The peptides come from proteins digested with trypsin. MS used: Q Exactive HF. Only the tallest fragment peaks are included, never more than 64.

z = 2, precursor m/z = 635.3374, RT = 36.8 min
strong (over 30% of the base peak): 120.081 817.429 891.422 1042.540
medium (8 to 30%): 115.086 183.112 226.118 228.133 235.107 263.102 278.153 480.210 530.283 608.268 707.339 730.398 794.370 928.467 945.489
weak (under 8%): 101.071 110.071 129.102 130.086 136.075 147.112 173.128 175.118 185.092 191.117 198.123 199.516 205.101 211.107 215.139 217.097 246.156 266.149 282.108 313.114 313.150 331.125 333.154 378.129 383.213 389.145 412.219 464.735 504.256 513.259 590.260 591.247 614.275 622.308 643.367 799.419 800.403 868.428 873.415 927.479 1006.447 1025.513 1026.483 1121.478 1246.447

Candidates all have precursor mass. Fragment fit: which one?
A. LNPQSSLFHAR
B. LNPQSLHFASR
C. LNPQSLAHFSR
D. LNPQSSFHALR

Final answer: A, LNPQSSLFHAR. Matched b and y ions: 10 for A, 6 for B, 6 for C and 7 for D.

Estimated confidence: 0.99
Peak labels: [(817.429, "y7"), (1042.540, "y9"), (120.081, "imm. F"), (945.489, "y8"), (730.398, "y6"), (226.118, "PQ internal"), (530.283, "y4"), (928.467, "y8-NH3"), (228.133, "b2"), (643.367, "y5"), (175.118, "y1"), (211.107, "b2-NH3"), (383.213, "y3"), (198.123, "PQ-CO internal"), (313.150, "PQS internal"), (246.156, "y2"), (800.403, "y7-NH3"), (110.071, "imm. H"), (101.071, "imm. Q"), (1025.513, "y9-NH3"), (799.419, "y7-H2O"), (464.735, "y8-NH3^2"), (927.479, "y8-H2O"), (513.259, "y4-NH3")]
Probably co-isolated: FDDPSVQSDMK, charge 2, m/z 634.78; its peaks: y1 147.112, b2 263.102, y2 278.153, b3 378.129, y4 480.210, y5 608.268, y6 707.339, y7 794.370, y8 891.422, y9 1006.447, y10 1121.478